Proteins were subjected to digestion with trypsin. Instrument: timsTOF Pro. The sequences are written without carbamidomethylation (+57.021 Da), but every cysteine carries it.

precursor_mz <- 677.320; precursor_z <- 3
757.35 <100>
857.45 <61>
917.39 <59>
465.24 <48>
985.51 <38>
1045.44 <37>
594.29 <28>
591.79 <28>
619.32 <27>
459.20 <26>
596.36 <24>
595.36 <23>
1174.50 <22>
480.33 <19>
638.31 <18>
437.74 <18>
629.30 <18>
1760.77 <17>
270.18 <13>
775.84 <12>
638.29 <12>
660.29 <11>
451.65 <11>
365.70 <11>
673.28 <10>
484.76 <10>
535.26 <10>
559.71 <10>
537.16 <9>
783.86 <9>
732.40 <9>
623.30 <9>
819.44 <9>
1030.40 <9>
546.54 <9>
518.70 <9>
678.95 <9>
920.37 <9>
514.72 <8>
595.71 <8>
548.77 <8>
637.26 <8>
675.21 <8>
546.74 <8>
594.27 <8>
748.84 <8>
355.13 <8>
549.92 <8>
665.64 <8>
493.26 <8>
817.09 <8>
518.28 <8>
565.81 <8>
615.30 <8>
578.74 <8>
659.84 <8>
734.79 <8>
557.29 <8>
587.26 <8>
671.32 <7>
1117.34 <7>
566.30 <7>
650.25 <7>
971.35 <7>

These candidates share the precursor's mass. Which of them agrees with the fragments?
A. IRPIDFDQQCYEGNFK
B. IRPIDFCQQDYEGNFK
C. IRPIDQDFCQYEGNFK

The peptide is IRPIDFDQQCYEGNFK (A). Ion types: b and y; matched: 14 for A, 6 for B and 9 for C.

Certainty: 99%
Matched peaks: y6 at 757.35, b7 at 857.45, y7 at 917.39, y4 at 465.24, b8 at 985.51, y8 at 1045.44, y5 at 594.29, y7^2 at 459.20, b5 at 595.36, b4 at 480.33, y14 at 1760.77, b9-NH3^2 at 548.77, b8^2 at 493.26, y9-NH3^2 at 578.74, b9^2 at 557.29, y9^2 at 587.26, precursor-H2O^3 at 671.32